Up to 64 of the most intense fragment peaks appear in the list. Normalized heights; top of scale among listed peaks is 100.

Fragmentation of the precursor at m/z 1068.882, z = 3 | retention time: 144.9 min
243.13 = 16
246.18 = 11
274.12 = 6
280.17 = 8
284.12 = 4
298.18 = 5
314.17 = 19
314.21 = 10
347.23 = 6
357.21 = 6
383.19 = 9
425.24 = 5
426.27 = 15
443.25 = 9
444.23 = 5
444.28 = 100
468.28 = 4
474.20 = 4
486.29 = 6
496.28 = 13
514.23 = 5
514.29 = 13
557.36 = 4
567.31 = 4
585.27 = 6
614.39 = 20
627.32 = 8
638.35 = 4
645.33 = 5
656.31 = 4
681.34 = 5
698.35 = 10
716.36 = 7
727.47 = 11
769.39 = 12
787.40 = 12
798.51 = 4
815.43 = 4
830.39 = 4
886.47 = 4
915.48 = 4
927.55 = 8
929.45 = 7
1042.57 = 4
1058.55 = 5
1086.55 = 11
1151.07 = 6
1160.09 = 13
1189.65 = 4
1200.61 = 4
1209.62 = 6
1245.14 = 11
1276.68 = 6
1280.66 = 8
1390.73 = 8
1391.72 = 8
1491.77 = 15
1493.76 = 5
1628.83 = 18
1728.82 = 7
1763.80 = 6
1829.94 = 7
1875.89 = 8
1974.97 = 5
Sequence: TVIEAMAAVFGGTQSLHTNSFDEALGLPTVK
Conf.: 99%
PTMs: none; Chemical formula: C142H226N36O46S; Theoretical neutral mass: 3203.6173 Da; Explained intensity: 80%; Cleavages seen: 22 of 30; Taxon: Dicentrarchus labrax; Neutral mass: 3203.624 Da
Fragment matches: y2+ (246.18); y3+ (347.23); y4+ (444.28); y5+ (557.36); y6+ (614.39); y7+ (727.47); y8+ (798.51); y9+ (927.55); y10+ (1042.57); y11+ (1189.65); y12+ (1276.68); y13+ (1390.73); y14+ (1491.77); y15+ (1628.83); y21++ (1086.55); y22++ (1160.09); y23++ (1209.62); y24++ (1245.14); y25++ (1280.66); b3+ (314.21); b4+ (443.25); b5+ (514.29); b6+ (645.33); b7+ (716.36); b8+ (787.40); b9+ (886.47); y4-H2O+ (426.27); y22-H2O++ (1151.07); y23-H2O++ (1200.61); y29-H2O++ (1493.76); b4-H2O+ (425.24); b5-H2O+ (496.28); b6-H2O+ (627.32); b7-H2O+ (698.35); b8-H2O+ (769.39); a5+ (486.29); int(IE) (243.13); int(AMA) (274.12); int(PTV-H2O) (280.17); int(PTV) (298.18); int(IEA) (314.17); y13+ iso1 (1391.72)

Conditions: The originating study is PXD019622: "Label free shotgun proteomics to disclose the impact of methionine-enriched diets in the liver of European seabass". Biological source: Dicentrarchus labrax. Experimental condition: material: liver; time: 85 days of feeding. Cleaved with trypsin. Instrument: Q Exactive.